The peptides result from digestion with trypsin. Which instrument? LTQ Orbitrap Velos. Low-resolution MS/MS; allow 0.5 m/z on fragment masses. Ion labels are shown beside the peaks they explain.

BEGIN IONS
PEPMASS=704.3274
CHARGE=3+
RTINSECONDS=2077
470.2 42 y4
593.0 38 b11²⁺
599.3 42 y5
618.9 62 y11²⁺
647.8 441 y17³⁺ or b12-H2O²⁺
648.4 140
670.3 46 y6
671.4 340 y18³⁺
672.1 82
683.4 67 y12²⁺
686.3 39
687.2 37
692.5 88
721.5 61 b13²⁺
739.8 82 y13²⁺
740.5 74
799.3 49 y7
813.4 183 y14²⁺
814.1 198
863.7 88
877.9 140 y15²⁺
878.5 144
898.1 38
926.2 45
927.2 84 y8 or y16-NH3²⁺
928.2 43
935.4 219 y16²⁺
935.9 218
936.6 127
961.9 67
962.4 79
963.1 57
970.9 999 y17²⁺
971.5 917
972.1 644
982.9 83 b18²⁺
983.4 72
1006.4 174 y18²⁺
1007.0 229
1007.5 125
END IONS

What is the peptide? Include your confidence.
VAADEFLEHATQEAEHADK
Confidence: 0.99
Alternatives: -

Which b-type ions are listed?
b11, b13 and b18.

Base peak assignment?
The annotation at m/z 970.9 is y17²⁺, which stands for the last 17 residues (ADEFLEHATQEAEHADK), charge 2+.